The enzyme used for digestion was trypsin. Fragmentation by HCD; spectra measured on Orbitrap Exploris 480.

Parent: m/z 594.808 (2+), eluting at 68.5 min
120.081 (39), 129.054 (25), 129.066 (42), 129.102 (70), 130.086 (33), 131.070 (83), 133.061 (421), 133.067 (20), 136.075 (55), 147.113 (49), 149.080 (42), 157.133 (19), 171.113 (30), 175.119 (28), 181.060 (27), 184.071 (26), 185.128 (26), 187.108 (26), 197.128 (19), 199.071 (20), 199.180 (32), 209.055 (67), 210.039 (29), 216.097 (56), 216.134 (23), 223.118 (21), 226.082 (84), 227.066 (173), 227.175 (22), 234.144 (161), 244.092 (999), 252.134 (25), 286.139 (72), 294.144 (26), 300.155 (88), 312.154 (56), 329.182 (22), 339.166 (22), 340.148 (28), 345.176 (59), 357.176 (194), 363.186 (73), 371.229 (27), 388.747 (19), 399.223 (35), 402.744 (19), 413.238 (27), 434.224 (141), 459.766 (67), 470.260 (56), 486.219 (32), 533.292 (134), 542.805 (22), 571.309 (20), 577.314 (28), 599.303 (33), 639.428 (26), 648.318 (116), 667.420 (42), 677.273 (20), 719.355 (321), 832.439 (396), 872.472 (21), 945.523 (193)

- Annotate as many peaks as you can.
  147.11,y1
234.14,y2
363.19,y3
434.22,y4
533.29,y5
648.32,y6
719.36,y7
832.44,y8
945.52,y9
244.09,b2
357.18,b3
470.26,b4
129.10,y1-H2O
130.09,y1-NH3
216.13,y2-H2O
345.18,y3-H2O
226.08,b2-H2O
227.07,b2-NH3
339.17,b3-H2O
340.15,b3-NH3
216.10,a2
329.18,a3
157.13,int LA-CO
171.11,int VA
185.13,int LA
199.18,int IL-CO
227.18,int IL
286.14,int ADV
300.16,int LAD
399.22,int LADV
413.24,int ILAD

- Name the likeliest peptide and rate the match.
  {"DQILADVAESK": "99%"}

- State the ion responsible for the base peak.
  The ion b2 accounts for m/z 244.092: the first 2 residues (DQ), charge 1+.

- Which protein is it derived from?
  peptidylprolyl isomerase (AXG93_3818s1590, A0A176VH22), residues 215 to 225; the same sequence is also encoded elsewhere (other genes: 1).

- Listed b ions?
  b2, b3 and b4.